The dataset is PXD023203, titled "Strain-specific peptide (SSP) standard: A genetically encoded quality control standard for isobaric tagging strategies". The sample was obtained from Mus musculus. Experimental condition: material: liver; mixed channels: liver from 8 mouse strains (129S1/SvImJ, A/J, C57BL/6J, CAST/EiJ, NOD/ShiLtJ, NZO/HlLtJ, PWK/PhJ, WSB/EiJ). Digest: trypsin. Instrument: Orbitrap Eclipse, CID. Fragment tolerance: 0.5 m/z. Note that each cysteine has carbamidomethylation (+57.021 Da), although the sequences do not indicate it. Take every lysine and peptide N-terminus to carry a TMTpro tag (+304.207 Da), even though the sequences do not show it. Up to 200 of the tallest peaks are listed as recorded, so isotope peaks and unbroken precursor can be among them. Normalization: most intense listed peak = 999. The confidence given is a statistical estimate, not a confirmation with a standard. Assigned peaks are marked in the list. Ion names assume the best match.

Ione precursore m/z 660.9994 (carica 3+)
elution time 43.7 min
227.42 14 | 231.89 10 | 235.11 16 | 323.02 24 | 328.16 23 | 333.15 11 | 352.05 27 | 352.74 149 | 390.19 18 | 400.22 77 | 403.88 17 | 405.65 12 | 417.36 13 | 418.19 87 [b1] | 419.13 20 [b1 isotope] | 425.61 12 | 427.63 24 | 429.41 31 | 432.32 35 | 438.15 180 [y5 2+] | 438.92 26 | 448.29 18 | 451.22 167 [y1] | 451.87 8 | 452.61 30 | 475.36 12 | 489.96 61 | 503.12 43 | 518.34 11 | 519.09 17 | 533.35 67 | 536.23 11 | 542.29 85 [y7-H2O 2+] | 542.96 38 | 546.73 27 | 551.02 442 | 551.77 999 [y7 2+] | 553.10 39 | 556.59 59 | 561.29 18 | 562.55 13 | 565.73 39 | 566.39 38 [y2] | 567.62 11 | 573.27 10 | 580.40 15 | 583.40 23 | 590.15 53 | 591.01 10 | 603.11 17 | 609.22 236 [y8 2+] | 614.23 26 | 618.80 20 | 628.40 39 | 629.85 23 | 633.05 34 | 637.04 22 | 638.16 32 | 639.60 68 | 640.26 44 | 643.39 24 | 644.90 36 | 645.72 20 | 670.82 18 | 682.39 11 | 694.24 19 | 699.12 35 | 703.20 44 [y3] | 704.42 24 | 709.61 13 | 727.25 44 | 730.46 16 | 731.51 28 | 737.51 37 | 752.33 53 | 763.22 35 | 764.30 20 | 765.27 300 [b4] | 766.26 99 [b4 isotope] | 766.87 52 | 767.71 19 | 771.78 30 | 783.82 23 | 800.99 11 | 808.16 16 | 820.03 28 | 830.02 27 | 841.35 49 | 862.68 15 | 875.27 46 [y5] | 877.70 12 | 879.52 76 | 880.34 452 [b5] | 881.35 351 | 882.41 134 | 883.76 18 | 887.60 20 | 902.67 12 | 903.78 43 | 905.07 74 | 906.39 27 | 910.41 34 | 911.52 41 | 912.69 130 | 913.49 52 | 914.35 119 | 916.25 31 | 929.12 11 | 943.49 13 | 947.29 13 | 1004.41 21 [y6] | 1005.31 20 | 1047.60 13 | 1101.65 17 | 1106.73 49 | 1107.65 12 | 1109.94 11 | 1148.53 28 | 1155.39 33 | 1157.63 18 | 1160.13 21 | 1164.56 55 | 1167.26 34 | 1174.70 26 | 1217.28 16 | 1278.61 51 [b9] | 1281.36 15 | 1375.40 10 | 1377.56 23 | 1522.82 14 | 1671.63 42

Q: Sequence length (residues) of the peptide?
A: 12 residues in total.

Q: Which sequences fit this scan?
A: ITMDDPEGDHDK (prob. 99%)